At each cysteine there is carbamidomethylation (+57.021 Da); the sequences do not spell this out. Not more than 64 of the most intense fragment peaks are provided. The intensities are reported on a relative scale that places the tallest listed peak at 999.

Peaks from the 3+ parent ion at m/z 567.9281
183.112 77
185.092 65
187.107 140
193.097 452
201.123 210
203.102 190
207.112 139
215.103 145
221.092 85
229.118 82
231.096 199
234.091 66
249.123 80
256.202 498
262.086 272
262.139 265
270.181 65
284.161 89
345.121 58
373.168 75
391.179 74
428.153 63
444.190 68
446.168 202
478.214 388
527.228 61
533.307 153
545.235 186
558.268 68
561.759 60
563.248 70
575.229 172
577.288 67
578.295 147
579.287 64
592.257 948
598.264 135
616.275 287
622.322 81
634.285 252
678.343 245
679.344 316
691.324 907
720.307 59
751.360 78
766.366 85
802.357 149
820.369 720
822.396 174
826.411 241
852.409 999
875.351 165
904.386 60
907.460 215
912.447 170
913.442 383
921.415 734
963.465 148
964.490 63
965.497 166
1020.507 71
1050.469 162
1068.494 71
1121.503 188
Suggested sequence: TCTTVAFTQ(deam)VNSEDK (99%)
Molecular formula: C70H112N18O29S | Error: +3.6 ppm | Intensity explained: 53% | Bond coverage: 10 of 14 | Neutral mass: 1700.762 Da | Residues the ladder does not order: T1-C2, T3-V5, D14-K15
Annotated peaks: 183.112 is TV-H2O internal | 185.092 is TT-H2O internal | 201.123 is TV internal | 203.102 is TT internal | 229.118 is Q(deam)V internal | 231.096 is y4-NH3(2+) | 234.091 is a2 | 249.123 is FT internal | 262.086 is b2 | 262.139 is y2 | 345.121 is b3-H2O | 373.168 is y3-H2O | 391.179 is y3 | 446.168 is b4-H2O | 478.214 is y4 | 545.235 is b5-H2O | 563.248 is b5 | 575.229 is y5-NH3 | 592.257 is y5 | 616.275 is b6-H2O | 634.285 is b6 | 691.324 is y6 | 802.357 is y7-H2O | 820.369 is y7 | 904.386 is y8-NH3 | 921.415 is y8 | 1050.469 is y9-H2O | 1121.503 is y10-H2O

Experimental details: Source organism: Homo sapiens. Sample conditions: run type: fraction series; material: cell lysate tryptic digest; method: 2D SCX-RP UHPLC-MS/MS, long gradients; fraction: SCX 10 mM salt step. The sample was digested using trypsin. Fragmentation method: HCD.